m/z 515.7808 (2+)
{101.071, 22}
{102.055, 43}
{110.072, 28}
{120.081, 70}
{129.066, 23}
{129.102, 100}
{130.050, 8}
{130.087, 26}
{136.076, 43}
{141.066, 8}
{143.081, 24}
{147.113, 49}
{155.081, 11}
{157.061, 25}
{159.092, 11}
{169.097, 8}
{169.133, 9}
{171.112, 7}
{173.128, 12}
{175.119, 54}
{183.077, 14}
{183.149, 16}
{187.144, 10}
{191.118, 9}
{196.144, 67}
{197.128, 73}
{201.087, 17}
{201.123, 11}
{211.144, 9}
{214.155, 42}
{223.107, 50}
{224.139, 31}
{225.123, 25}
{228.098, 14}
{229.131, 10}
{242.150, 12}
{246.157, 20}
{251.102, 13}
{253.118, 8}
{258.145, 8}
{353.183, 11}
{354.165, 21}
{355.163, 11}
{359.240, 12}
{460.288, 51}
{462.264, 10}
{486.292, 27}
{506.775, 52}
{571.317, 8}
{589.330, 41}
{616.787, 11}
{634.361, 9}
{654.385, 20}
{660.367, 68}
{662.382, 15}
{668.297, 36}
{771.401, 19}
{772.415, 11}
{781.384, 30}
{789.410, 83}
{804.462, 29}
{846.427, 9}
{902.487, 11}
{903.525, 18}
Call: QLEAETLAR (0.99)
Formula: C43H75N13O16
Backbone bonds with an ion: 8 of 8
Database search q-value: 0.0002
Taxon: Drosophila melanogaster
Measured neutral mass: 1029.547 Da
Residues the ladder does not order: none
Peaks accounted for: {"y1": 175.119, "y2": 246.157, "y3": 359.240, "y4": 460.288, "y5": 589.330, "y6": 660.367, "y7": 789.410, "y8": 902.487, "b2": 242.150, "y2-NH3": 229.131, "y5-H2O": 571.317, "y7-H2O": 771.401, "b2-H2O": 224.139, "b2-NH3": 225.123, "b3-H2O": 353.183, "b3-NH3": 354.165, "a1": 101.071, "a2": 214.155, "precursor-H2O^2+": 506.775, "immonium E": 102.055}

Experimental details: The sample was obtained from Drosophila melanogaster. The proteins had been digested by trypsin. Fragment spectra were generated by HCD and measured on Q Exactive.